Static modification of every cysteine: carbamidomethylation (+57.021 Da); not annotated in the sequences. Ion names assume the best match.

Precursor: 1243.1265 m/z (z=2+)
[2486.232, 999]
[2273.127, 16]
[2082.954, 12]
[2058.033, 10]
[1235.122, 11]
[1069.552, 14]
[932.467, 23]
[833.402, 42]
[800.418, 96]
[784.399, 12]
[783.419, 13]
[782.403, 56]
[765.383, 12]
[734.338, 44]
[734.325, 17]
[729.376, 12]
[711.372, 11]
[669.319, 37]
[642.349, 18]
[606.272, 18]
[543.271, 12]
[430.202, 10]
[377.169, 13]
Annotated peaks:
y(3): 377.169
y(5): 606.272
b(6): 642.349
b(7)-H2O: 711.372
b(7): 729.376
y(6): 734.338
b(8)-H2O: 782.403
b(8): 800.418
y(7): 833.402
y(8): 932.467
b(11): 1069.552
Rank 1: VNSEVLSAPATNGDVVVVQTQDDK, 90%
Mods: none
Calculated mass: 2484.2344 Da
Error: +1.6 ppm
Matched intensity: 23%
Cleavages seen: 9 of 23

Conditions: The peptides come from proteins digested with trypsin. Instrument used: timsTOF HT.